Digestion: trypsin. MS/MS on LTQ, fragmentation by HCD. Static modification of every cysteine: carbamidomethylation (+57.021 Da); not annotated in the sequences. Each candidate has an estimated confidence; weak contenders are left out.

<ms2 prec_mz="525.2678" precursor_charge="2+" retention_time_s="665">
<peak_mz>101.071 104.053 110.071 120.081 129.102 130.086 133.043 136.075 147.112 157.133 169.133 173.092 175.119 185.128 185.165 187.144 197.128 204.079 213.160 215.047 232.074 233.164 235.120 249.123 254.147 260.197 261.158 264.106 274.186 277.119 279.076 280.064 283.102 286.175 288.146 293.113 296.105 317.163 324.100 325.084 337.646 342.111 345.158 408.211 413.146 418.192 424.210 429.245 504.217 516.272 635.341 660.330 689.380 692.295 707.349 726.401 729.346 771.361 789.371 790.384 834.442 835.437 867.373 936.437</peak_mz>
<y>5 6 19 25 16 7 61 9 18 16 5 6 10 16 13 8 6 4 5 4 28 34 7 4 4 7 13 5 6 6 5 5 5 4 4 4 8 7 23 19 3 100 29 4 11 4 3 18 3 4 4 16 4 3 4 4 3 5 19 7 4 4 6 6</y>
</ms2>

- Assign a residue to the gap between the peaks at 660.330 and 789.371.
  Delta = 129.041; match: glutamate (E) (residue mass 129.043).

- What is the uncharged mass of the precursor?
  Mass (neutral) 1048.521 Da, computed as (m/z − 1.00728) × 2.

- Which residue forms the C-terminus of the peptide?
  Lysine (K).

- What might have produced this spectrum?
  IFEGSSPGAGK (99%)

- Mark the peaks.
  * 147.112 = y1
* 429.245 = y5
* 516.272 = y6
* 660.330 = y8
* 789.371 = y9
* 936.437 = y10
* 261.158 = b2
* 129.102 = y1-H2O
* 130.086 = y1-NH3
* 771.361 = y9-H2O
* 233.164 = a2
* 120.081 = F immonium

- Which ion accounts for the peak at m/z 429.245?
  The peak at m/z 429.245 is assigned to y5, which represents the last 5 residues (PGAGK), charge 1+.

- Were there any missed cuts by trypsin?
  Missed sites: 0.

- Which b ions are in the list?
  b2.

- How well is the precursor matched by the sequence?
  The expected m/z is 525.2667, making the error +2.0 ppm.